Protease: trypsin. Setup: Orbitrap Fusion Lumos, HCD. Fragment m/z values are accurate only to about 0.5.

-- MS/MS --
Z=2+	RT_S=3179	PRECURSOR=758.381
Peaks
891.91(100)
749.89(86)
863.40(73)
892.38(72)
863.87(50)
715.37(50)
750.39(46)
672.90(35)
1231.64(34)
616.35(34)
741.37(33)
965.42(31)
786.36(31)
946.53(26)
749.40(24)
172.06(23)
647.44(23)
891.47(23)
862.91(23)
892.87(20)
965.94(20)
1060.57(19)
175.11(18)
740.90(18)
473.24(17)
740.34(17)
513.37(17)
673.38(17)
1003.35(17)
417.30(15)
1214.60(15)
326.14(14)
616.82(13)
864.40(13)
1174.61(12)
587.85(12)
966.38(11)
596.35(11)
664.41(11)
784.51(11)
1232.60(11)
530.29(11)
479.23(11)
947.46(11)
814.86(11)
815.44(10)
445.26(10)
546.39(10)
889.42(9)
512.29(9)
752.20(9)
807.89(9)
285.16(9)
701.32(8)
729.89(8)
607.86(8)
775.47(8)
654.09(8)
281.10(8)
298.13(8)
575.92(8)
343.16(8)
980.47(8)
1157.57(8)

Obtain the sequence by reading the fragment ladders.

The neutral mass is 1514.747 Da for the 2+ precursor at m/z 758.381.

y fragments, read from the C-terminus, starting with one water and one proton (19.018):
y1 175.11: +156.09 = R
y3 417.30: +242.19 = a gap that could be E + L/I, or K/Q + N
y4 546.39: +129.09 = E
y5 647.44: +101.05 = T
y6 775.47: +128.03 = K/Q
y7 889.42: +113.95 = N
y8 946.53: +57.11 = G
y9 1060.57: +114.04 = N
y10 1174.61: +114.04 = N
y11 1231.64: +57.03 = G
Spacing between the final y ion and MH+: 284.11 = a gap that could be F + H, or H + M(+15.99), or K/Q + R

b fragments, read from the N-terminus, starting with one proton (1.007):
b2 172.06: +171.05 = a gap that could be G + N
b3 285.16: +113.10 = L/I
b(n) 741.37: +456.21 = an unread stretch

Putting the steps together: [gap 171.05]LGNNGN(K/Q)TE[gap 242.19]R. This is not a full sequence. I and L are not distinguished.

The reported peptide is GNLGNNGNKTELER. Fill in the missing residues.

The gap of 171.05 is GN, calculated 171.064.
The gap of 242.19 is LE, calculated 242.127.
The peptide's calculated mass is 1514.744 Da.

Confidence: near certain, 99%
Interpreted peaks: 672.90 y12 2+; 1231.64 y11; 616.35 y11 2+; 741.37 b8; 946.53 y8; 749.40 parent-H2O 2+; 172.06 b2; 647.44 y5; 1060.57 y9; 175.11 y1; 417.30 y3; 1214.60 y11-NH3; 1174.61 y10; 587.85 y10 2+; 1232.60 y11 iso1; 947.46 y8 iso1; 445.26 y7 2+; 546.39 y4; 889.42 y7; 285.16 b3; 729.89 y13 2+; 775.47 y6; 1157.57 y10-NH3